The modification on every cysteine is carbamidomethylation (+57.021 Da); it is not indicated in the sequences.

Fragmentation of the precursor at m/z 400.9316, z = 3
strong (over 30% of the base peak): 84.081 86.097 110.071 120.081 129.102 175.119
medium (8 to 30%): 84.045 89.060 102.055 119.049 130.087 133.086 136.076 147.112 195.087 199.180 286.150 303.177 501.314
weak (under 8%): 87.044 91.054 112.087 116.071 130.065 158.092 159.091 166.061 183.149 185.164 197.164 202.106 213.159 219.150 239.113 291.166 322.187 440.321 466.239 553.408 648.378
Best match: KVLVLFVVQR 0.99
Modified residues: none | Molecular formula: C58H101N15O12 | Theoretical neutral mass: 1199.7754 Da | Error: -2.0 ppm | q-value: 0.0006 | Neutral mass: 1199.773 Da | Order not shown by the fragments: K1-V4
Explained peaks: imm Q-NH3 = 84.045 | imm K-NH3 = 84.081 | imm L/I = 86.097 | imm R-NH3 = 112.087 | imm F = 120.081 | y1-NH3 = 158.092 | y1 = 175.119 | int. VL-CO = 185.164 | int. VL = 213.159 | y2-NH3 = 286.150 | y2 = 303.177 | b4 = 440.321 | y4 = 501.314 | b5 = 553.408 | y5 = 648.378

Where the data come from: Source organism: Xenopus laevis. Recorded for this sample: material: oocyte lysate, cross-linked, size-exclusion void-volume fractions; time: stage II oocyte. Enzyme: trypsin. Mass spectrometer: Q Exactive.